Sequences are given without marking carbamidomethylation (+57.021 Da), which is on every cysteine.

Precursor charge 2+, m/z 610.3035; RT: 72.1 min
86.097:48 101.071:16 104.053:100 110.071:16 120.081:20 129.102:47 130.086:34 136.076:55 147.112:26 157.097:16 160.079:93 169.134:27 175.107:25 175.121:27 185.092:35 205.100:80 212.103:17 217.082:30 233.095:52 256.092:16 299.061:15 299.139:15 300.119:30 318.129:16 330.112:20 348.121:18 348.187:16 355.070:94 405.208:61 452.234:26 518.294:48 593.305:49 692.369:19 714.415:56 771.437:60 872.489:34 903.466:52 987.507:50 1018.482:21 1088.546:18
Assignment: MTDTGPVLGNSK
Confidence: very strong
Formula: C50H86N14O19S | Matched intensity: 56% | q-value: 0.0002 | Observed mass: 1218.592 Da
Matched peaks: 147.112 -> y1 +K; 348.187 -> y3 +NS; 405.208 -> y4 +G; 518.294 -> y5 +L; 714.415 -> y7 +PV; 771.437 -> y8 +G; 872.489 -> y9 +T; 987.507 -> y10 +D; 1088.546 -> y11 +T; 233.095 -> b2 +MT; 348.121 -> b3 +D; 129.102 -> y1-H2O; 130.086 -> y1-NH3; 330.112 -> b3-H2O; 205.100 -> a2; 217.082 -> internal TD; 300.119 -> internal TDT-H2O; 318.129 -> internal TDT; 86.097 -> Imm-L/I; 104.053 -> Imm-M

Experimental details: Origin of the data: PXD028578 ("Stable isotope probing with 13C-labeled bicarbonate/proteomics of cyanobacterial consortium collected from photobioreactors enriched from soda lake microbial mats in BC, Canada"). The biological material was derived from Phormidium sp. OSCR. The proteins underwent trypsin digestion. Instrument: Q Exactive, HCD.